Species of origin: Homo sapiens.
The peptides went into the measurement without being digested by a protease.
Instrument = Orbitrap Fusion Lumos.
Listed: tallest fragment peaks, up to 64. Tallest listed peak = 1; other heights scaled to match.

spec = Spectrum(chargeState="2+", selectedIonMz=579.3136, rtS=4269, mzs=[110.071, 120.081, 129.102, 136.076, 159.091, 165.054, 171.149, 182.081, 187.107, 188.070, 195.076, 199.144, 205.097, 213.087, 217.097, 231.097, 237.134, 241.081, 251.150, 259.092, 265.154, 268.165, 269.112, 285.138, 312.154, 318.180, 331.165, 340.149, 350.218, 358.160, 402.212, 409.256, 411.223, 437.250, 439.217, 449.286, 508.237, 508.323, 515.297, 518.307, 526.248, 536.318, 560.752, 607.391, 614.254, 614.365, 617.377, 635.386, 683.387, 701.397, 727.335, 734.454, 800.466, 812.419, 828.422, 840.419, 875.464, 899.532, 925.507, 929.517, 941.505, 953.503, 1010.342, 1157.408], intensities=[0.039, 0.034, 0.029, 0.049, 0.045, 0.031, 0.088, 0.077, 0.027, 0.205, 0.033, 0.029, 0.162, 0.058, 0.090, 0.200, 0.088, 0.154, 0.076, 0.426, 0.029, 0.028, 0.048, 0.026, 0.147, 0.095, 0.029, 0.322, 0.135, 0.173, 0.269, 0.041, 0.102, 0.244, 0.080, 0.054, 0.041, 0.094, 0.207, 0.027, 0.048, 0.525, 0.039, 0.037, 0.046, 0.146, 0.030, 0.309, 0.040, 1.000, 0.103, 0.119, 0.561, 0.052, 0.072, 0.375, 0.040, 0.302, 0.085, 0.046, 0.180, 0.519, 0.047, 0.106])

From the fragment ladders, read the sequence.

Given a precursor m/z of 579.3136 and a charge of 2+, the neutral mass equals 1156.613 Da.

y ions read from the C-terminal end; the starting point is water plus a proton (19.018):
y2 265.154: +246.136 = a gap, perhaps F + V
y3 402.212: +137.058 = H
y4 515.297: +113.085 = L/I
y5 614.365: +99.068 = V
y6 701.397: +87.032 = S
y7 800.466: +99.069 = V
y8 899.532: +99.066 = V
Intact peptide (MH+) less the final y ion: 258.09 = maybe E + E

b ions read from the N-terminal end; the starting point is a proton (1.007):
b2 259.092: +258.085 = maybe E + E
b3 358.160: +99.068 = V

Putting the steps together: (258.085 Da)VVSVLH(246.136 Da). This is not a full sequence. L is written for L/I.

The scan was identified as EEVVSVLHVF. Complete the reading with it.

258.085 = EE (calculated 258.085)
246.136 = VF (calculated 246.137)
Its calculated mass is 1156.613 Da, and the precursor gives 1156.613.

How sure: 99%
Ions assigned:
110.07 Imm-H
120.08 Imm-F
171.15 int. VV-CO
187.11 int. VS
199.14 int. VV
231.10 a2
237.13 int. HV
241.08 b2-H2O
251.15 int. LH
259.09 b2
265.15 y2
340.15 b3-H2O
350.22 int. VLH
358.16 b3
402.21 y3
437.25 int. SVLH
439.22 b4-H2O
449.29 int. VLHV
515.30 y4
526.25 b5-H2O
614.37 y5
683.39 y6-H2O
701.40 y6
800.47 y7
875.46 b8-H2O
899.53 y8